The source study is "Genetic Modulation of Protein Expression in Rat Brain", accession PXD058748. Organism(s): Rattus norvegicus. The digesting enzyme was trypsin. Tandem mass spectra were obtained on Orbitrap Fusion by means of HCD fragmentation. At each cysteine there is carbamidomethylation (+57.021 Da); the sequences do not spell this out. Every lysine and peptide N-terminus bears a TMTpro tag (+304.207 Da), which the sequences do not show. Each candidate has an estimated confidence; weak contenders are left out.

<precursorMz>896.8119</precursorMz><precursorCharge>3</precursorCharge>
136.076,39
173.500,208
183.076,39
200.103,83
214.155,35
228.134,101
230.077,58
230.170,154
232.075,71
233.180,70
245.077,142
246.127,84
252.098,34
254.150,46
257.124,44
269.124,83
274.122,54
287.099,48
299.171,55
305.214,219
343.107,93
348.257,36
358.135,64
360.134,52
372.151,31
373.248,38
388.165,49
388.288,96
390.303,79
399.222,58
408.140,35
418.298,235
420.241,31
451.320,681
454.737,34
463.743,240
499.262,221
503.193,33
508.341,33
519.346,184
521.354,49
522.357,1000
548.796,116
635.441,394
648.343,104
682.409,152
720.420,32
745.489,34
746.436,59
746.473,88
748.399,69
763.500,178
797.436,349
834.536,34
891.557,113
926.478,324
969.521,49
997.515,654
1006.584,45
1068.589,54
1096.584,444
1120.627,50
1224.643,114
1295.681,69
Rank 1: LTYDEAVQACLNDGAQIAK (prob. 99%)
PTMs: only the fixed ones; Molecular formula: C104[13C]14H192N26[15N]4O38S; Monoisotopic mass: 2687.4086 Da; Error: +2.0 ppm; Explained intensity: 77%; Bond coverage: 17 of 18; Protein match: Hyaluronan and proteoglycan link protein 1 (Hapln1, P03994); Taxon: Rattus norvegicus; Residues whose order the peaks leave open: C10-L11
Peak labels: 136.076 -> immonium Y | 200.103 -> internal QA | 228.134 -> internal VQ | 230.077 -> internal ND | 232.075 -> internal AC | 245.077 -> internal DE | 246.127 -> internal CL-CO | 257.124 -> internal GAQ | 274.122 -> internal CL | 287.099 -> internal NDG | 299.171 -> internal AVQ | 305.214 -> intact tag | 358.135 -> internal NDGA | 360.134 -> internal QAC | 372.151 -> internal DGAQ | 388.165 -> internal CLN | 390.303 -> a1 | 408.140 -> internal YDE | 418.298 -> b1 | 451.320 -> y1 | 503.193 -> internal CLND | 519.346 -> b2 | 522.357 -> y2 | 635.441 -> y3 | 682.409 -> b3 | 745.489 -> y4-H2O | 746.473 -> y4-NH3 | 763.500 -> y4 | 797.436 -> b4 | 834.536 -> y5 | 891.557 -> y6 | 926.478 -> b5 | 969.521 -> a6 | 997.515 -> b6 | 1006.584 -> y7 | 1068.589 -> a7 | 1096.584 -> b7 | 1120.627 -> y8 | 1224.643 -> b8 | 1295.681 -> b9